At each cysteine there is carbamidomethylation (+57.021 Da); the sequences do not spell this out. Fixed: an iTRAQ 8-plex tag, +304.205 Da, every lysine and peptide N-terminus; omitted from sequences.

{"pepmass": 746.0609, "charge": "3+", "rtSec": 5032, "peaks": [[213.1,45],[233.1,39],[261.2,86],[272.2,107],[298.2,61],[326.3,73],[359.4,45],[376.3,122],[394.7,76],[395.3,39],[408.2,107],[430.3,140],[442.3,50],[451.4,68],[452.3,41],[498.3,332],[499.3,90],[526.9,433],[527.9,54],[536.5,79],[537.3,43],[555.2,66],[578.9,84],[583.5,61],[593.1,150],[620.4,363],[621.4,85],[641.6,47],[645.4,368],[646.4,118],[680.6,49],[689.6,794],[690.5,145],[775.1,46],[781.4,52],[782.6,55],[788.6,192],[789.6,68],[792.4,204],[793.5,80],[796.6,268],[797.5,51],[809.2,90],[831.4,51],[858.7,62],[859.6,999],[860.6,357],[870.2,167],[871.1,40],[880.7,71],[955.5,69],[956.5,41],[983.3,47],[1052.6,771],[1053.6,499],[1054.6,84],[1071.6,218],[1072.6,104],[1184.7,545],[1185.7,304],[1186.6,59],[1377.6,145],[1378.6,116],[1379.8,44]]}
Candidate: APFPAAPDIPYFFPEPR
Assignment confidence: high, 99%
Modifications: only the fixed ones; Elemental formula: C103[13C]7H154N23[15N]O26; Cleavages seen: 11 of 16; From protein: Adhesion G-protein coupled receptor G1 (Adgrg1, Q8K3V3); Neutral mass: 2235.161 Da; Residues the ladder does not order: P2-F3, P4-A5, P7-D8, P14-E15, P16-R17
Fragment annotation:
y2: 272.2
b1: 376.3
b6²⁺: 430.3
y4: 498.3
y4 M+1: 499.3
y8²⁺: 526.9
b8²⁺: 536.5
y9²⁺: 583.5
b9²⁺: 593.1
b3: 620.4
b3 M+1: 621.4
b10²⁺: 641.6
y5: 645.4
y5 M+1: 646.4
y11-H2O²⁺: 680.6
y11²⁺: 689.6
b5: 788.6
b5 M+1: 789.6
y6: 792.4
y6 M+1: 793.5
b12²⁺: 796.6
y14²⁺: 809.2
b6: 859.6
b6 M+1: 860.6
b13²⁺: 870.2
y7: 955.5
y8: 1052.6
y8 M+1: 1053.6
b8: 1071.6
b8 M+1: 1072.6
b9: 1184.7
b9 M+1: 1185.7
y11: 1377.6
y11 M+1: 1378.6

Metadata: The material is from Rattus rattus. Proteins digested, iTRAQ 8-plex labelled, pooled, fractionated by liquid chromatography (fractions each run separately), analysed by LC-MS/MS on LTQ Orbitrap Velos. The sample: material: INS-1E insulinoma cells; strain: INS-1E. Proteins were digested with trypsin. Fragmentation was carried out by CID, with LTQ Orbitrap Velos as the instrument. Fragments were measured at unit resolution, so match them within 0.5 m/z.